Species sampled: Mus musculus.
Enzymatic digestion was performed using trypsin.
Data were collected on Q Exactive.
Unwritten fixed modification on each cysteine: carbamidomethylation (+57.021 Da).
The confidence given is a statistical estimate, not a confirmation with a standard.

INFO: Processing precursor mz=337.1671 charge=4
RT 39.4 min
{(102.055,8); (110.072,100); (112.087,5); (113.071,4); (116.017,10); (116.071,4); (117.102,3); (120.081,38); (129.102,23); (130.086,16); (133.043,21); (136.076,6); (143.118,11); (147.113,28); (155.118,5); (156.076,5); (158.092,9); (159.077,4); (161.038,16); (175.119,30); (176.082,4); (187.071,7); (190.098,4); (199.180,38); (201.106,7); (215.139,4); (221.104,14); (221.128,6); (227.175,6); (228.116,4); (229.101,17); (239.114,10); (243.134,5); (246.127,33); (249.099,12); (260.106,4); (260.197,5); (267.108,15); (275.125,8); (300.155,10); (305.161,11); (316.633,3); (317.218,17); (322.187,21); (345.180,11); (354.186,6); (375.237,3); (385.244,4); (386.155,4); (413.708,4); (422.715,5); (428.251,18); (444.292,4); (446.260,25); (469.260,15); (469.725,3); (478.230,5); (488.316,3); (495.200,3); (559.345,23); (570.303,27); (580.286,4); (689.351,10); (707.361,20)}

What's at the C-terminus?
It is arginine (R).

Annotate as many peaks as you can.
102.06 [Imm-E], 110.07 [Imm-H], 112.09 [Imm-R-NH3], 120.08 [Imm-F], 133.04 [Imm-C(cam)], 158.09 [y(1)-NH3], 175.12 [y(1)], 260.11 [b(2)], 305.16 [y(2)-NH3], 322.19 [y(2)], 345.18 [y(5)-H2O(2+)], 354.19 [y(5)(2+)], 413.71 [y(6)-H2O(2+)], 422.72 [y(6)(2+)], 469.26 [y(3)], 478.23 [y(7)-H2O(2+)], 570.30 [y(4)], 689.35 [y(5)-H2O], 707.36 [y(5)]

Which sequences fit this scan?
VCIEHHTFFR
ID confidence: confident
Alternative assignments: none found